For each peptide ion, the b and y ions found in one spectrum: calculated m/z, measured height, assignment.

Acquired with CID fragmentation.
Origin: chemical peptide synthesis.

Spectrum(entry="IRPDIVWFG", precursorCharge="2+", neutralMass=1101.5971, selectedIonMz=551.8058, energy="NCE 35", mz=[223.108, 270.192, 409.187, 440.756, 495.264, 508.255, 514.290, 595.356, 694.425, 833.419, 880.504], intensity=[0.13, 0.03, 0.10, 0.13, 0.01, 0.05, 1.00, 0.06, 0.21, 0.06, 0.40], ann=["y_2+", "b_2+", "y_3+", "b_7++", "y_8++", "y_4+", "b_8++", "b_5+", "b_6+", "y_7+", "b_7+"])

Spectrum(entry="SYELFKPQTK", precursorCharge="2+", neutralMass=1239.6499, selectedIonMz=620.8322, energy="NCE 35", mz=[248.160, 251.103, 301.187, 374.721, 376.219, 380.145, 431.263, 473.272, 493.229, 495.785, 497.256, 577.316, 601.367, 640.298, 748.435, 768.393, 861.519, 990.562, 993.504, 1094.552], intensity=[0.08, 0.34, 0.01, 0.03, 0.01, 0.44, 0.13, 0.83, 0.22, 0.64, 0.03, 0.14, 0.53, 0.16, 1.00, 0.02, 0.58, 0.36, 0.09, 0.09], ann=["y_2+", "b_2+", "y_5++", "y_6++", "y_3+", "b_3+", "y_7++", "y_4+", "b_4+", "y_8++", "b_8++", "y_9++", "y_5+", "b_5+", "y_6+", "b_6+", "y_7+", "y_8+", "b_8+", "b_9+"])

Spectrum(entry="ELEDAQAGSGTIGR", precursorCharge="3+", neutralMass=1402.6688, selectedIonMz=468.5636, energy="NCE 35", mz=[423.725, 446.272, 459.244, 503.294, 516.757, 581.278], intensity=[0.17, 0.08, 1.00, 0.17, 0.17, 0.17], ann=["y_9++", "y_4+", "y_10++", "y_5+", "y_11++", "y_12++"])

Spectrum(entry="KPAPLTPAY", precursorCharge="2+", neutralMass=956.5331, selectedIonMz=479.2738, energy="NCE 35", mz=[182.081, 226.155, 253.118, 297.192, 350.171, 353.218, 388.737, 451.219, 507.329, 564.303, 608.377, 661.356, 732.393, 776.466], intensity=[0.25, 0.06, 0.02, 0.12, 0.87, 0.04, 0.15, 0.07, 0.08, 0.01, 1.00, 0.14, 0.08, 0.60], ann=["y_1+", "b_2+", "y_2+", "b_3+", "y_3+", "b_7++", "b_8++", "y_4+", "b_5+", "y_5+", "b_6+", "y_6+", "y_7+", "b_8+"])

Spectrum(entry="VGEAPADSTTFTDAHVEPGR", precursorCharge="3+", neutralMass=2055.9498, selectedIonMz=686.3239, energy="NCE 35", mz=[286.140, 329.193, 357.177, 383.204, 458.236, 615.299, 665.823, 709.339, 765.400, 766.852, 802.371, 850.897, 886.416, 950.937, 979.448], intensity=[0.02, 0.03, 0.08, 0.01, 0.02, 0.01, 0.02, 0.03, 0.01, 0.05, 0.04, 1.00, 0.13, 0.03, 0.04], ann=["b_3+", "y_3+", "b_4+", "y_7++", "y_4+", "y_11++", "y_12++", "y_13++", "y_7+", "y_14++", "y_15++", "y_16++", "y_17++", "y_18++", "y_19++"])

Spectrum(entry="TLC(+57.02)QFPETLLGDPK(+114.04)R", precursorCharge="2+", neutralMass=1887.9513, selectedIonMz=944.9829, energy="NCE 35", mz=[375.170, 503.228, 514.310, 620.338, 629.337, 650.297, 686.358, 693.872, 747.349, 757.902, 799.442, 837.917, 857.927, 876.392, 894.459, 912.526, 977.440, 1013.574, 1090.524, 1142.616, 1203.608, 1239.669, 1260.629, 1375.656, 1386.738, 1514.796, 1674.827, 1714.847], intensity=[0.02, 0.03, 0.54, 0.03, 0.05, 0.14, 0.29, 0.03, 0.01, 0.02, 0.21, 0.26, 0.03, 0.03, 0.03, 0.11, 0.03, 0.10, 0.07, 0.03, 0.12, 1.00, 0.03, 0.16, 0.17, 0.03, 0.01, 0.03], ann=["b_3+", "b_4+", "y_3+", "y_10++", "y_4+", "b_5+", "y_5+", "y_11++", "b_6+", "y_12++", "y_6+", "y_13++", "b_14++", "b_7+", "y_14++", "y_7+", "b_8+", "y_8+", "b_9+", "y_9+", "b_10+", "y_10+", "b_11+", "b_12+", "y_11+", "y_12+", "y_13+", "b_14+"])

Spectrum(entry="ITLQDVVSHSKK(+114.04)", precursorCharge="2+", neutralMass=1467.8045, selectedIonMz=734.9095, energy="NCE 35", mz=[215.139, 261.156, 328.223, 389.251, 449.759, 456.282, 476.283, 497.272, 507.272, 540.788, 571.309, 604.835, 613.342, 627.844, 670.377, 678.367, 700.374, 769.445, 799.442, 856.477, 898.510, 993.536, 1013.537, 1080.568, 1141.596, 1208.663, 1254.680], intensity=[0.03, 0.04, 0.02, 0.26, 0.02, 0.09, 0.32, 0.03, 0.06, 0.03, 0.28, 0.08, 0.36, 1.00, 0.20, 0.51, 0.91, 0.05, 0.59, 0.02, 0.39, 0.13, 0.44, 0.12, 0.17, 0.01, 0.09], ann=["b_2+", "y_1+", "b_3+", "y_2+", "y_7++", "b_4+", "y_3+", "b_9++", "y_8++", "b_10++", "b_5+", "b_11++", "y_4+", "y_10++", "b_6+", "y_11++", "y_5+", "b_7+", "y_6+", "b_8+", "y_7+", "b_9+", "y_8+", "b_10+", "y_9+", "b_11+", "y_10+"])

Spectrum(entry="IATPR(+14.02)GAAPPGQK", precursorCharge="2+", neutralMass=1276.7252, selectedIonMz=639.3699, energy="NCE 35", mz=[275.171, 286.176, 332.193, 376.724, 425.251, 429.246, 473.777, 496.785, 502.288, 526.298, 547.309, 553.346, 566.317, 582.828, 597.336, 610.367, 668.373, 681.404, 725.394, 752.441, 849.494, 946.547, 992.564, 1003.568, 1093.611, 1131.627], intensity=[0.01, 0.02, 0.02, 0.02, 0.04, 0.15, 0.05, 0.14, 0.03, 0.64, 0.13, 0.05, 0.22, 0.11, 0.07, 0.09, 0.02, 0.06, 0.06, 1.00, 0.15, 0.02, 0.04, 0.15, 0.02, 0.26], ann=["y_2+", "b_3+", "y_3+", "b_8++", "b_9++", "y_4+", "b_10++", "y_10++", "b_11++", "y_5+", "y_11++", "b_5+", "b_12++", "y_12++", "y_6+", "b_6+", "y_7+", "b_7+", "y_8+", "b_8+", "b_9+", "b_10+", "y_10+", "b_11+", "y_11+", "b_12+"])